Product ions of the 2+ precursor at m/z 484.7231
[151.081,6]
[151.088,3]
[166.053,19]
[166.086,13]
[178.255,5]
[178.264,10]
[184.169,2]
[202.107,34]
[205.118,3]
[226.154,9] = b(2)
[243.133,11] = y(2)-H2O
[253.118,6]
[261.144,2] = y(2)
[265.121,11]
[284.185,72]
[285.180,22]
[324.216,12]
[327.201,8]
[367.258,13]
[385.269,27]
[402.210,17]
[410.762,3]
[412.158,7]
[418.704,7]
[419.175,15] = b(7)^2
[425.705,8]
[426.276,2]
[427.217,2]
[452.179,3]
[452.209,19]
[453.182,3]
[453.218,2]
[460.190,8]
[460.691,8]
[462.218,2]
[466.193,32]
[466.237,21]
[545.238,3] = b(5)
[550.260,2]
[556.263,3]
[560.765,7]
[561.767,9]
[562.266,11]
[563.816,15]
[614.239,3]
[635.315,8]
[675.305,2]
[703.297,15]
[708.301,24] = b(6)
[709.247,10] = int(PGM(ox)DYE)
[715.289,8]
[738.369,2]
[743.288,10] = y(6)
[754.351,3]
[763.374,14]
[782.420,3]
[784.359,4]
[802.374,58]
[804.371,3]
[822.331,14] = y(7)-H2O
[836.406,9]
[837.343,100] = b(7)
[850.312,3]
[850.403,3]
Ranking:
1. KPGM(ox)DYEL: high, 90%
PTMs: oxidation on M4
Monoisotopic mass: 967.4321 Da
Error: -0.5 ppm
Order taken from the database: K1-P2, G3-D5

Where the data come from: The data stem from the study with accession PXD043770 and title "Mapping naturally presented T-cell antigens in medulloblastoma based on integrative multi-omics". Species: Homo sapiens. Keep in mind that nobody digested this sample with a protease before measuring it. MS/MS on Orbitrap Fusion Lumos, fragmentation by CID.